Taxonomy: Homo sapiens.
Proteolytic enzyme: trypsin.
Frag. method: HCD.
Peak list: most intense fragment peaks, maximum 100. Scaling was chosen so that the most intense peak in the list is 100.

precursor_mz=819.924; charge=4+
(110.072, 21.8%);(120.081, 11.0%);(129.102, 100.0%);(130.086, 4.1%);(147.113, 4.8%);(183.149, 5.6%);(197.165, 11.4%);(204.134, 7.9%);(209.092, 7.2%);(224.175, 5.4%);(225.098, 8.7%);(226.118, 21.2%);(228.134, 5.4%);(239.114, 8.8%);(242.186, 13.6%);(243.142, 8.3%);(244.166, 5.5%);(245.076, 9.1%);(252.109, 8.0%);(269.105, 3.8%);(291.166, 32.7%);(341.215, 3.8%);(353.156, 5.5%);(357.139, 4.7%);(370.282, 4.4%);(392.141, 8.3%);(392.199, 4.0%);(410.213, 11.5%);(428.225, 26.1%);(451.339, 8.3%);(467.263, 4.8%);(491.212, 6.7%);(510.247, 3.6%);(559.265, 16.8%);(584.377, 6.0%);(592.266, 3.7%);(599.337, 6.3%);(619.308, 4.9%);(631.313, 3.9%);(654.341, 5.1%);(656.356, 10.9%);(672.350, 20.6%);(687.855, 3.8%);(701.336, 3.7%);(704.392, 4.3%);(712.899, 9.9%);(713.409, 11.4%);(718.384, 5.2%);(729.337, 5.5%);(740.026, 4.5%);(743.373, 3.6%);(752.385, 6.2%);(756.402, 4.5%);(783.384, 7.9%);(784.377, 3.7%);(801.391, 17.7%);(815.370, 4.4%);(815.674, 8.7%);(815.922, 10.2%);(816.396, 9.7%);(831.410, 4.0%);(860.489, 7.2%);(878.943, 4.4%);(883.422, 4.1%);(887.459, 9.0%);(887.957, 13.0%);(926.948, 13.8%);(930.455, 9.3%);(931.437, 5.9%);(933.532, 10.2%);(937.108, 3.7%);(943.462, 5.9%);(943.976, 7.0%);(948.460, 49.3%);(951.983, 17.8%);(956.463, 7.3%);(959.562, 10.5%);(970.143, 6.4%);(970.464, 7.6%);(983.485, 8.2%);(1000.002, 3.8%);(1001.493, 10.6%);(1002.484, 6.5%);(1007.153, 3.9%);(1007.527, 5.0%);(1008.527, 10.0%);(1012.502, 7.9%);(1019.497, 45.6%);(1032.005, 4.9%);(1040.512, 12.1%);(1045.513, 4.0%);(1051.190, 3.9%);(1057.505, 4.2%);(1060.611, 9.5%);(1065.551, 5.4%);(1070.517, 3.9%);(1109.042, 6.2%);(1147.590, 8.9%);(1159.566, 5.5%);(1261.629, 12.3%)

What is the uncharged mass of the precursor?
From (m/z − 1.00728) × 4 we get 3275.667 Da.

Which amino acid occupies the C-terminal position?
The residue is lysine (K).

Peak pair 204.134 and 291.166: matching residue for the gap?
The match is serine (S): gap 87.032, residue mass 87.032.

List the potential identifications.
KIKVDEFVTHNLSFDEINKAFELMHSGK
Estimated probability: 0.99

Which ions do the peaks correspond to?
H immonium = 110.072, F immonium = 120.081, y1-H2O = 129.102, y1-NH3 = 130.086, y1 = 147.113, y2 = 204.134, b2-H2O = 224.175, HS internal = 225.098, NL internal = 228.134, TH internal = 239.114, b2 = 242.186, DE internal = 245.076, HN internal = 252.109, MH internal = 269.105, y3 = 291.166, THN internal = 353.156, b3 = 370.282, y4-H2O = 410.213, y4 = 428.225, b4-H2O = 451.339, VDEF internal = 491.212, y9++ = 510.247, y5 = 559.265, b5 = 584.377, b10++ = 599.337, y6-H2O = 654.341, b11++ = 656.356, y6 = 672.350, b12-NH3++ = 704.392, b12++ = 712.899, y13-H2O++ = 743.373, y13++ = 752.385, y7-H2O = 783.384, y7 = 801.391, precursor-NH3++++ = 815.674, precursor-NH3++++ isotope = 815.922, b7 = 860.489, b15-NH3++ = 878.943, b15++ = 887.459, b15++ isotope = 887.957, y16++ = 926.948, y8-H2O = 930.455, y8-NH3 = 931.437, b16-NH3++ = 943.462, y8 = 948.460, b16++ = 951.983, b8 = 959.562, y17++ = 983.485, b17-NH3++ = 1000.002, y9-H2O = 1001.493, b17++ = 1008.527, y26+++ = 1012.502, y9 = 1019.497, y18-NH3++ = 1032.005, y18++ = 1040.512, b9 = 1060.611, b18++ = 1065.551, y19++ = 1109.042, y10 = 1147.590, y20++ = 1159.566, y11 = 1261.629

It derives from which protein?
Alcohol dehydrogenase class-3 (ADH5, P11766), residues 339 to 366.

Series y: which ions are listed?
y1, y2, y3, y4, y5, y6, y7, y8, y9, y10, y11, y13, y16, y17, y18, y19, y20 and y26.

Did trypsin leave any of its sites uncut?
3, namely after K1, K3 and K19.